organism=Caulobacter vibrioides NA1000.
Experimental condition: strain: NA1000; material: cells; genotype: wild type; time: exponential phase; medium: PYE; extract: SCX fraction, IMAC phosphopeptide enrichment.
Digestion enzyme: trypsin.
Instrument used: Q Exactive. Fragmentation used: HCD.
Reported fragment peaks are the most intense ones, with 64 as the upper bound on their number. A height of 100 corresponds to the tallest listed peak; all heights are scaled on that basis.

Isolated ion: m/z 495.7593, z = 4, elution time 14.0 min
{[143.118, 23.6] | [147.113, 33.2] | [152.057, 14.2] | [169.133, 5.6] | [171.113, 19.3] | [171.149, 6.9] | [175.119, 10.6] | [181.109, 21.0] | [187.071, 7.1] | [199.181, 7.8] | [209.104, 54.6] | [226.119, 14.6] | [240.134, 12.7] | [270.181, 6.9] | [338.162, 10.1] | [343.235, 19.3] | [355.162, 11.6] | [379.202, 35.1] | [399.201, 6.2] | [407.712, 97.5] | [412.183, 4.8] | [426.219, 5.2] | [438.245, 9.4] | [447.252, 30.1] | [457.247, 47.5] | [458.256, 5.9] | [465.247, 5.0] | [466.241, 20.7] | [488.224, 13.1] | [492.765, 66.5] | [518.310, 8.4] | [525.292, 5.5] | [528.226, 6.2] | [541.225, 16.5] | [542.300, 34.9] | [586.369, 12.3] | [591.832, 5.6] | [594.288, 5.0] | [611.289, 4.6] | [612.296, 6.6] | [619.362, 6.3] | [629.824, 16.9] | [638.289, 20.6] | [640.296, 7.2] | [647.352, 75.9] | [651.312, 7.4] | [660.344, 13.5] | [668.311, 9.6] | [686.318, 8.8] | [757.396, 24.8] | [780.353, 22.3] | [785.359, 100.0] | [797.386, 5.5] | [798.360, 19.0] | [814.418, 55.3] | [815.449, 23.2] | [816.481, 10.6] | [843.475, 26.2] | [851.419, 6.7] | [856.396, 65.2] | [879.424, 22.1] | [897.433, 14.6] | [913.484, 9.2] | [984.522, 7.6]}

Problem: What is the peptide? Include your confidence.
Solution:
1. EKPQEGEVVAVGPGARNDK [0.99]

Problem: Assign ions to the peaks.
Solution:
407.71 → y8²⁺
647.35 → y13-H2O²⁺
492.77 → y10²⁺
814.42 → y8
457.25 → y9²⁺
379.20 → y7²⁺
542.30 → y11²⁺
147.11 → y1
757.40 → y7
143.12 → int. VA-CO
780.35 → b7-H2O
879.42 → b8-H2O
171.11 → int. VA
798.36 → b7
541.23 → int. PQEGE
897.43 → b8
226.12 → int. PQ
660.34 → y6
240.13 → b2-H2O
355.16 → int. PQE
913.48 → y9
984.52 → y10
651.31 → b6-H2O
640.30 → int. PQEGEV
187.07 → int. EG
270.18 → int. VVA
612.30 → b5
399.20 → y8-NH3²⁺
591.83 → y12²⁺
797.39 → y8-NH3
465.25 → b4-H2O
594.29 → b5-H2O
412.18 → int. PQEG
611.29 → int. PGARND

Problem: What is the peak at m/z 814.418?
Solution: m/z 814.418 is due to y8, that is, the last 8 residues (GPGARNDK), charge 1+.

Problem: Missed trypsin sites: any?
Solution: 1; cleavage was missed after R16.